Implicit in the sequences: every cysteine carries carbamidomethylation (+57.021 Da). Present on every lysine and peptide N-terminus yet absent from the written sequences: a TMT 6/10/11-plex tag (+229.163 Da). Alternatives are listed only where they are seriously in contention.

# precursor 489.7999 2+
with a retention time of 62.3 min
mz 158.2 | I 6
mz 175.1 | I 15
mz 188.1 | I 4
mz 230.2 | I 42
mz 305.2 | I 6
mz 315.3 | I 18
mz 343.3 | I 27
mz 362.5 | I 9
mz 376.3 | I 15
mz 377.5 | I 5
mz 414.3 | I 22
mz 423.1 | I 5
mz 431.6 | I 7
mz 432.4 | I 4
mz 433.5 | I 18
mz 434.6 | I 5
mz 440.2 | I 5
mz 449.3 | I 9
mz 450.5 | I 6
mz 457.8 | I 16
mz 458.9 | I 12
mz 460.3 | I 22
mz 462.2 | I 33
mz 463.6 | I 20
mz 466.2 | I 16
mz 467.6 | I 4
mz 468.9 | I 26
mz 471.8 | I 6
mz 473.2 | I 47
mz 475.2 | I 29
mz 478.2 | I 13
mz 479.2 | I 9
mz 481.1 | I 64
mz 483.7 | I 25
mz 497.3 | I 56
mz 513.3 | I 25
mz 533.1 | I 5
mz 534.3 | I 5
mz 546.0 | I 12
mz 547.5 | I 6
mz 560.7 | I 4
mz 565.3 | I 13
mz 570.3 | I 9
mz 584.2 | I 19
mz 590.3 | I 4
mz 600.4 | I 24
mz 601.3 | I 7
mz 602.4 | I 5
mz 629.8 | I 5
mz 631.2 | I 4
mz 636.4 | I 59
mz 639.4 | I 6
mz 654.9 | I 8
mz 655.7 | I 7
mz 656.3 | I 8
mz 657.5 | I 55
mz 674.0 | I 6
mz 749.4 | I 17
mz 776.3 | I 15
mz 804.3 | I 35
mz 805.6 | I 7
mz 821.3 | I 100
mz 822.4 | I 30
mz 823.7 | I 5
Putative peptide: IAVSGFR
Probability correct: 0.99
Other possibilities: none close
Chemical formula: C42[13C]4H76N11[15N]O11
Explained intensity: 35%
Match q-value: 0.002
Order taken from the database: none
Marked peaks: y_1-NH3 = 158.2 | y_1 = 175.1 | y_2-NH3 = 305.2 | a_1 = 315.3 | b_1 = 343.3 | b_2 = 414.3 | y_4 = 466.2 | prec-H2O 2+ = 481.1 | b_3 = 513.3 | y_5 = 565.3 | b_4 = 600.4 | b_4 13C = 601.3 | y_6 = 636.4 | b_5-H2O = 639.4 | b_5 = 657.5 | b_6 = 804.3

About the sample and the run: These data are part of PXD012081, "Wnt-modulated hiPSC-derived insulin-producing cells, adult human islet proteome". Biological source: Homo sapiens. Digest: trypsin. Precursors were fragmented using CID; instrument: Orbitrap Fusion. The fragment scans are low resolution (about ±0.5 m/z).